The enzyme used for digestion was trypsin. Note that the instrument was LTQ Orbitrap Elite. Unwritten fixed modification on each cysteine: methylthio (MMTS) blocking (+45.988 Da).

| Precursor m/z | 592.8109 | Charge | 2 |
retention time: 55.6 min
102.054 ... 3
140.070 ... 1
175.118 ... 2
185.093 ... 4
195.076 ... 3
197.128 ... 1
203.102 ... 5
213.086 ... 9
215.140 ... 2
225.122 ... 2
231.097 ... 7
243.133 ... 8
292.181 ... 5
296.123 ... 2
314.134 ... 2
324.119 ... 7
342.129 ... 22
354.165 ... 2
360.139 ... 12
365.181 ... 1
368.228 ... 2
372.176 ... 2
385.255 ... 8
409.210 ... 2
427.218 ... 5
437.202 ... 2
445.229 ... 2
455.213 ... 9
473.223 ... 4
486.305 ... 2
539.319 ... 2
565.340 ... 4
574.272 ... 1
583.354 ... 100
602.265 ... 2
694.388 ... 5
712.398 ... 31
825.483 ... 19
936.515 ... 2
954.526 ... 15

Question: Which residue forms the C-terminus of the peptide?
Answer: Arginine [R].

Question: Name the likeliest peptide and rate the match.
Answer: ETELEPTPIR
How sure: 99%

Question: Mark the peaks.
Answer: 102.054 is a1, 175.118 is y1, 203.102 is a2, 213.086 is b2-H2O, 215.140 is internal-EL-CO, 225.122 is internal-EL-H2O, 231.097 is b2, 243.133 is internal-EL, 292.181 is y5^2, 342.129 is b3-H2O, 354.165 is internal-ELE-H2O, 360.139 is b3, 368.228 is y3-NH3, 372.176 is internal-ELE, 385.255 is y3, 445.229 is a4, 455.213 is b4-H2O, 473.223 is b4, 486.305 is y4, 565.340 is y5-H2O, 574.272 is a5, 583.354 is y5, 602.265 is b5, 694.388 is y6-H2O, 712.398 is y6, 825.483 is y7, 936.515 is y8-H2O, 954.526 is y8

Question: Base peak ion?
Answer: m/z 583.354 is assigned as y5, that is, the last 5 residues (PTPIR), charge 1+.

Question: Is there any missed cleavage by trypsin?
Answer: Zero.

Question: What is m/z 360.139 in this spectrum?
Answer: The identity of the m/z 360.139 peak is b3: the first 3 residues (ETE), charge 1+.

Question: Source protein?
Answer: MACPF domain-containing protein (POCTA_138.1.T0030119, A0A8S1RWS6, Paramecium octaurelia), residues 315 to 324 (not unique: other genes encoding it, 1).